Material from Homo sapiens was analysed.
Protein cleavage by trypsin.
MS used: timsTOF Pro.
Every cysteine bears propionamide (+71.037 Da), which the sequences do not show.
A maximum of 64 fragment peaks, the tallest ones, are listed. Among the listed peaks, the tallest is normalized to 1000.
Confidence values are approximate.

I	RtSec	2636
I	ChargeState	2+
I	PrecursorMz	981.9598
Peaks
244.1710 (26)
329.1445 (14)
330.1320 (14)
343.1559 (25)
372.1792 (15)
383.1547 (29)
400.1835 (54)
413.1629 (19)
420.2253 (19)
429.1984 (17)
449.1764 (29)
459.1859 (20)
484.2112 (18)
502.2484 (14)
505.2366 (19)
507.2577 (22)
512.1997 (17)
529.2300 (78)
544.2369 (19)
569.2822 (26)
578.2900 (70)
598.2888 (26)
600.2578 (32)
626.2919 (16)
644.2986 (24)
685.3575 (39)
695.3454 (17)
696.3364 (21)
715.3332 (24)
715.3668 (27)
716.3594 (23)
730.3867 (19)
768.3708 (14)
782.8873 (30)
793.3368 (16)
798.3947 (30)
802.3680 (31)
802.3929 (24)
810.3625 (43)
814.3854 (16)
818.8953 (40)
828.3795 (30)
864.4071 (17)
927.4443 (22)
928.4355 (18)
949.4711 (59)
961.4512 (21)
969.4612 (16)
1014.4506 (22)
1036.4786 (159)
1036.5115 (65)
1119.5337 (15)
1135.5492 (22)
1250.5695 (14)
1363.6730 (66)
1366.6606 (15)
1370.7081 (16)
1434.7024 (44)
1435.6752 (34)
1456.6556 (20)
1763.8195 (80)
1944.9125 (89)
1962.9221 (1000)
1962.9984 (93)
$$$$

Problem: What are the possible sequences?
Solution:
#1 AQEAEALDVSFSHASSSAR, probability 99%

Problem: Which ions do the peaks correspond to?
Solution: 329.1445 b3, 330.1320 EAE internal, 383.1547 b4-NH3, 400.1835 b4, 420.2253 y4, 429.1984 EALD internal, 507.2577 y5, 512.1997 b5-NH3, 529.2300 b5, 578.2900 y6, 600.2578 b6, 695.3454 b7-H2O, 802.3680 y8, 810.3625 b8-H2O, 828.3795 b8, 927.4443 b9, 1036.4786 y10, 1135.5492 y11, 1250.5695 y12, 1363.6730 y13, 1434.7024 y14, 1456.6556 b14, 1763.8195 y17, 1962.9221 parent

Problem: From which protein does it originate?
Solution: Protein piccolo (PCLO, Q9Y6V0), residues 4318 to 4336.

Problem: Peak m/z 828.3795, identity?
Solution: What appears at m/z 828.3795 is b8, namely the first 8 residues (AQEAEALD), charge 1+.